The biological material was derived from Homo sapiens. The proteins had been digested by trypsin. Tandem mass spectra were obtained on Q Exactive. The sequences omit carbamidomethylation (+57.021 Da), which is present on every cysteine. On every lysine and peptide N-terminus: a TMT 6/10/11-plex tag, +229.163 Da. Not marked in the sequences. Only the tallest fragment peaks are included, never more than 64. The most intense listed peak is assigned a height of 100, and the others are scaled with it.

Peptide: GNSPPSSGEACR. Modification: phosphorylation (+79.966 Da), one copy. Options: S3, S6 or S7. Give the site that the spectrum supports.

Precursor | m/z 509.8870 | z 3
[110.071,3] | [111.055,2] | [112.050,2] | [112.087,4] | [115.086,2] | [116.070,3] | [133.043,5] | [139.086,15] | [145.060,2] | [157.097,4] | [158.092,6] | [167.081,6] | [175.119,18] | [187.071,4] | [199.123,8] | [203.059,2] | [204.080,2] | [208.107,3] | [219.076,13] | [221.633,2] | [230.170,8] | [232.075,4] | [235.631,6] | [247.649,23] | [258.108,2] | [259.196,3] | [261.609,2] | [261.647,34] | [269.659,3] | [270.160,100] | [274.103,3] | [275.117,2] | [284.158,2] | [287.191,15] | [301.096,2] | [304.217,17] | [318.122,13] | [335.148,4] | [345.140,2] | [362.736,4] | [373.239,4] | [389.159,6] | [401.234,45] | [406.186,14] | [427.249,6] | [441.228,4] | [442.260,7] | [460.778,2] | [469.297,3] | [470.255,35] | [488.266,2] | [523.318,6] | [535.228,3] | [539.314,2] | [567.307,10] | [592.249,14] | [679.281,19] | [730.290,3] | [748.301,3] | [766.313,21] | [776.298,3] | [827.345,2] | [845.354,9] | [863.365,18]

Placement on S3 fits y(7) at 766.313 and y(8) at 863.365; placement on S6 does not. y(6) at 679.281, y(7) at 766.313 and y(8) at 863.365: consistent with S3, not with S7. The modification is located at S3, i.e. GNS(+79.97)PPSSGEACR.

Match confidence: 99%
Peak identities:
112.087: Imm-R-NH3
133.043: Imm-C(cam)
145.060: int SG
158.092: y(1)-NH3
175.119: y(1)
187.071: int GE
204.080: int AC-CO
230.170: cleaved tag
232.075: int AC
258.108: int GEA
259.196: a(1)
274.103: int SGE
287.191: b(1)
318.122: y(2)-NH3
335.148: y(2)
345.140: int SGEA
373.239: a(2)
389.159: y(3)-NH3
401.234: b(2)
406.186: y(3)
470.255: b(3)-H3PO4
535.228: y(4)
567.307: b(4)-H3PO4
592.249: y(5)
679.281: y(6)
748.301: y(7)-H2O
766.313: y(7)
845.354: y(8)-H2O
863.365: y(8)